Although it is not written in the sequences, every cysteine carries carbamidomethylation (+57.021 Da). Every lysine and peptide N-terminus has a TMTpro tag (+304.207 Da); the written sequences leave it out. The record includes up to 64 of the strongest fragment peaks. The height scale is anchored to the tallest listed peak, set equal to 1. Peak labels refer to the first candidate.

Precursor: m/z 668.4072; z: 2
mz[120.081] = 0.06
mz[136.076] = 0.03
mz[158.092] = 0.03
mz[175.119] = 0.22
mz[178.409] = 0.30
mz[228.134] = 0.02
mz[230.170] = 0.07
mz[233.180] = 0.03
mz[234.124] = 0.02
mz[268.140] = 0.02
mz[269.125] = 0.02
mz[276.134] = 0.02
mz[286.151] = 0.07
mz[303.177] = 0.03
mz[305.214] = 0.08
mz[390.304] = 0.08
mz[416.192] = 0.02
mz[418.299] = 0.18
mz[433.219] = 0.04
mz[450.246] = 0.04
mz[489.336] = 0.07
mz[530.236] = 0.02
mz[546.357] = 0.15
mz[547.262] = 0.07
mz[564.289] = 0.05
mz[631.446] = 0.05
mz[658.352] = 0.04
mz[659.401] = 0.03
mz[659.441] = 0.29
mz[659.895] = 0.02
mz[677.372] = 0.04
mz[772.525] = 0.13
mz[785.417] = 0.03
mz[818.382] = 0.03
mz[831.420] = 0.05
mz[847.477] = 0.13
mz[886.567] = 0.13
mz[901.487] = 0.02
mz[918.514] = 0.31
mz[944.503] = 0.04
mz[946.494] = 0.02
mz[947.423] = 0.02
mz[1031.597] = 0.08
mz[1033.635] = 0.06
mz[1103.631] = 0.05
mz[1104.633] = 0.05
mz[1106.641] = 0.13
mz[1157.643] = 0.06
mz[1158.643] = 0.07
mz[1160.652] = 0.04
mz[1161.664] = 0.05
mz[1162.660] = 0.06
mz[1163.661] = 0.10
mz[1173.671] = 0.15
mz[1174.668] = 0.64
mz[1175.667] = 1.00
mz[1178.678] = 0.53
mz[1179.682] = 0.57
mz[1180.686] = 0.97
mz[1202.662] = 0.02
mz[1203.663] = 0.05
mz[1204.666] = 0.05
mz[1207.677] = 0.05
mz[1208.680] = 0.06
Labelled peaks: 918.514 y(8) | 659.441 b(4) | 175.119 y(1) | 418.299 b(1) | 546.357 b(3) | 772.525 b(5) | 847.477 y(7) | 886.567 b(6) | 390.304 a(1) | 305.214 tag ion | 547.262 y(4)-17 | 286.151 y(2)-17 | 489.336 b(2) | 1033.635 b(7) | 120.081 F immonium | 564.289 y(4) | 631.446 a(4) | 433.219 y(3)-17 | 677.372 y(5) | 450.246 y(3) | 303.177 y(2) | 659.401 precursor-18^2+ | 158.092 y(1)-17 | 659.895 precursor-17^2+ | 901.487 y(8)-17
Candidate peptides:
  LAGIINFQR, near certain
PTMs: only the fixed ones | Chemical formula: C55[13C]7H103N15[15N]2O15 | Calculated monoisotopic mass: 1334.7995 Da | Error: +0.3 ppm | Share of listed intensity explained: 30% | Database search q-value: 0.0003 | From protein: 26S proteasome non-ATPase regulatory subunit 12 (PSMD12, O00232) | Precursor neutral mass: 1334.800 Da | Residues the ladder does not order: none

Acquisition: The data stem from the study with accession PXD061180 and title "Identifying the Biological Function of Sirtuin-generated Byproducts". The biological material was derived from Homo sapiens. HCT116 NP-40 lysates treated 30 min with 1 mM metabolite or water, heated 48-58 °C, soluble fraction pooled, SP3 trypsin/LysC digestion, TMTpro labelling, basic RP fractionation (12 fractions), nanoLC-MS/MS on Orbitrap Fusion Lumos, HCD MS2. Sample conditions: strain: HCT116; material: cell lysate; extract: soluble fraction after 48-58 °C heat gradient; multiplexed treatments: water control, O-acetyl-ADP-ribose, ADP-ribose, nicotinamide, NAD, AMP (1 mM each). Enzyme: trypsin. The instrument was Orbitrap Fusion Lumos, and the fragmentation method was HCD.